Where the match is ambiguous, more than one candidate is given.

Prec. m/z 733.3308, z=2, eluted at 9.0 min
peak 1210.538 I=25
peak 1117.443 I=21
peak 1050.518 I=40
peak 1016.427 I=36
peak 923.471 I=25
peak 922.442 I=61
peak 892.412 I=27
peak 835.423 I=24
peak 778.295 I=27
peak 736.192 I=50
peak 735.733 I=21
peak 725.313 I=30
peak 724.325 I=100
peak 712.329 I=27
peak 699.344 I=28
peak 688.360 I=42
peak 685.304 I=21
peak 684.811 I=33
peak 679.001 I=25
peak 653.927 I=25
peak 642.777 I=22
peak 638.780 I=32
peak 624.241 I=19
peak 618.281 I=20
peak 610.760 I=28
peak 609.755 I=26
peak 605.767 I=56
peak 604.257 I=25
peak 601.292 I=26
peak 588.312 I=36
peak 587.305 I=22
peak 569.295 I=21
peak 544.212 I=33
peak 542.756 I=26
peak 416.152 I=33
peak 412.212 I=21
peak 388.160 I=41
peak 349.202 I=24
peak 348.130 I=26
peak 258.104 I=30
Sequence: PSAC[Carbamidomethyl]QSFTHTTTK
Match confidence: 0.99
Could also be: nothing close
Mods: carbamidomethylation on C4
Monoisotopic mass: 1464.6667 Da
Mass error: -13.4 ppm
Intensity explained: 53%
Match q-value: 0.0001
Cleavage: one end was not made by the enzyme
Labelled peaks:
349.202  y(3)
388.160  a(4)
416.152  b(4)
544.212  b(5)
569.295  y(5)-H2O
587.305  y(5)
605.767  y(10) 2+
609.755  b(11) 2+
684.811  y(12) 2+
688.360  y(6)
724.325  precursor-H2O 2+
778.295  b(7)
835.423  y(7)
922.442  y(8)
1016.427  b(9)
1050.518  y(9)
1117.443  b(10)
1210.538  y(10)

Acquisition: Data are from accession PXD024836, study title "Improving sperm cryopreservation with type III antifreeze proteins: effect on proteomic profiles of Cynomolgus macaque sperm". The sample: organism: Macaca fascicularis; material: sperm. Protein cleavage by trypsin. The experiment used timsTOF Pro as its mass spectrometer.